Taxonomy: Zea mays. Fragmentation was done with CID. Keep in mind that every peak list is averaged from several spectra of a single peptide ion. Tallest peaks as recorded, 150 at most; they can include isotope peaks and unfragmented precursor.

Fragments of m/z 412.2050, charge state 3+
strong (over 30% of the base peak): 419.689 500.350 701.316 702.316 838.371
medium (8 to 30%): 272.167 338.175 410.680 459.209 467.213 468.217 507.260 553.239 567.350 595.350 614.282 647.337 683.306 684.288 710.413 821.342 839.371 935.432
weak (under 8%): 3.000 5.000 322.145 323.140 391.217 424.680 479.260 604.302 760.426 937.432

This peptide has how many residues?
A total of 9 residues.

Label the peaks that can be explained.
272.17 = a2 | 322.15 = internal PHS | 338.18 = y2 | 419.69 = y6^2 | 459.21 = y7-H2O^2 | 467.21 = y3 | 468.22 = y7^2 | 614.28 = y4 | 683.31 = y5-H2O | 684.29 = y5-NH3 | 701.32 = y5 | 702.32 = y5 iso1 | 821.34 = y6-NH3 | 838.37 = y6 | 839.37 = y6 iso1 | 935.43 = y7

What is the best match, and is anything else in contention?
* IWPHSFEYR, high, 99%

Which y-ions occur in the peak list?
y2, y3, y4, y5, y6 and y7.

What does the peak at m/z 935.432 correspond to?
At m/z 935.432 the ion is y7, which denotes the last 7 residues (PHSFEYR), charge 1+.